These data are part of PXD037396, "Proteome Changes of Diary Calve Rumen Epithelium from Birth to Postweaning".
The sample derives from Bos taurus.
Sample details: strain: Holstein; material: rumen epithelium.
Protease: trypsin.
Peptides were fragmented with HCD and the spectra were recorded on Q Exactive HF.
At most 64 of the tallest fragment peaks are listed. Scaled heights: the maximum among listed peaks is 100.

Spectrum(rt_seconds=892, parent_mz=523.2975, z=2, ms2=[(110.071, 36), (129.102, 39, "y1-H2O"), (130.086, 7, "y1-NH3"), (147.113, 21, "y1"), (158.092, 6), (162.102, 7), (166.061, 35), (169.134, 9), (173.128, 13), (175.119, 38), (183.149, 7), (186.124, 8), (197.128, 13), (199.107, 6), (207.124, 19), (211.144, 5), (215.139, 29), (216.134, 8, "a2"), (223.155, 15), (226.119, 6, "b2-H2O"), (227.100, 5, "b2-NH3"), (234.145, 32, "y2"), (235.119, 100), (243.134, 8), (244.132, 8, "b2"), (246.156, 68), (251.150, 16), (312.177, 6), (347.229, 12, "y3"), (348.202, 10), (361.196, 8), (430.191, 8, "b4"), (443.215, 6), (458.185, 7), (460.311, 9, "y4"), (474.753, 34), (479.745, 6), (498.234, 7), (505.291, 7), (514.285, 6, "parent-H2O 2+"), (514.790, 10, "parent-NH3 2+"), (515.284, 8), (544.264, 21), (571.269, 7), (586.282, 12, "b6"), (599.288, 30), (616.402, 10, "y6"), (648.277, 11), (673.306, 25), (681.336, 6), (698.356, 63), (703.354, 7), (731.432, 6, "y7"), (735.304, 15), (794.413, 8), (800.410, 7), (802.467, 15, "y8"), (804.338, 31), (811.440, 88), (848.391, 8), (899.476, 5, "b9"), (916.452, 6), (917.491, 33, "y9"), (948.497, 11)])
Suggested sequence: KDADGVLLSK (0.99)
Monoisotopic mass: 1044.5815 Da; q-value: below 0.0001; From protein: Keratin, type II cytoskeletal 78 (KRT78, A6QNX5); Protein positions: 214-223; Neutral mass: 1044.580 Da; Residues whose order the peaks leave open: G5-V6
Apparently also in the isolation window: ELMETMHR, charge 2, m/z 523.74; its peaks: 175.119 is y1; 243.134 is b2; 312.177 is y2; 443.215 is y3; 544.264 is y4; 673.306 is y5; 735.304 is b6